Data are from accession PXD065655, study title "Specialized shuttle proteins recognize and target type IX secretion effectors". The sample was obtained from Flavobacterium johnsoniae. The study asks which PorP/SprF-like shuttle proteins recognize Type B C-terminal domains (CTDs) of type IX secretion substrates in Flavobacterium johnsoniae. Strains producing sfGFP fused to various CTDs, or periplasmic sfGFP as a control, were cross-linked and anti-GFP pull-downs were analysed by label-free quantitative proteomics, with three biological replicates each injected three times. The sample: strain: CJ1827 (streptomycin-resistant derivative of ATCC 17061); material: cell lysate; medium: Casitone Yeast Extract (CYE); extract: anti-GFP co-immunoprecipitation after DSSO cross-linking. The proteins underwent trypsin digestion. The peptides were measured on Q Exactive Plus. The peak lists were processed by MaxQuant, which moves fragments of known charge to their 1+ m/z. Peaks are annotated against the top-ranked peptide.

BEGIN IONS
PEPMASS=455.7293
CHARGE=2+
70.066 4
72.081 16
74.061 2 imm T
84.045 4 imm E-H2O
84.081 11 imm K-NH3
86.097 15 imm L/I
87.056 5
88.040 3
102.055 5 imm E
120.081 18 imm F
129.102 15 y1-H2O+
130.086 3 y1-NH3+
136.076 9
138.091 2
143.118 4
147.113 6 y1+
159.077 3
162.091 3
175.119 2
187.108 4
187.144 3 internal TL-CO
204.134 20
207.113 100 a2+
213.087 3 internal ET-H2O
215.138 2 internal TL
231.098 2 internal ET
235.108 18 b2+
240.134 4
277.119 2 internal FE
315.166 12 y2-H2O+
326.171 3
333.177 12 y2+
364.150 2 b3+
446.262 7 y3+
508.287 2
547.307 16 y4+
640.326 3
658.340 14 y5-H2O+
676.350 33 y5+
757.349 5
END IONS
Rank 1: SFETLE(+57.02)K
Reliability: 75%
Observed mass: 909.444 Da